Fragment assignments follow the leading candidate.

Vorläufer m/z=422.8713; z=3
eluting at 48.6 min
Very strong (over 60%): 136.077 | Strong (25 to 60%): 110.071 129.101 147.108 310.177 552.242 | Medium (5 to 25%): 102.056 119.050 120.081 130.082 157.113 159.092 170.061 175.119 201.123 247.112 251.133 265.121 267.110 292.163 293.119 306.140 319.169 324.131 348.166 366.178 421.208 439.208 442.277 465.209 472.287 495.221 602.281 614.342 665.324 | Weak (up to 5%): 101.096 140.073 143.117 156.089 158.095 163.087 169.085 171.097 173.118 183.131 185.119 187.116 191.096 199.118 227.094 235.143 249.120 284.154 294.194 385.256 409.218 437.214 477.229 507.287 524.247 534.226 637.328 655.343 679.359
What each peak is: imm Y = 136.08, y1-H2O+ = 129.10, y2+ = 310.18, imm H = 110.07, b5+ = 552.24, y3-H2O+ = 421.21, y4+ = 602.28, b3+ = 366.18, a2+ = 201.12, imm E = 102.06, b4+ = 495.22, int. HE = 267.11, int. HEG = 324.13, b3-H2O+ = 348.17, b6+ = 665.32, a6+ = 637.33, int. LHEG = 437.21, b5-H2O+ = 534.23, a5+ = 524.25
Suggested sequence: DLHEGIYEYK (prob. 98%)
Modifications: none; Precursor mass error: -0.6 ppm; Backbone bonds with an ion: 5 of 9; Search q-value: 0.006; Stretches of unproven order: D1-H3, Y7-E8, Y9-K10

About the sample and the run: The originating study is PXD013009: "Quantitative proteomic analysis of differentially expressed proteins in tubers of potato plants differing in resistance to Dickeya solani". This one is from Solanum tuberosum. Peptides were produced with trypsin as the protease. The instrument was Q Exactive.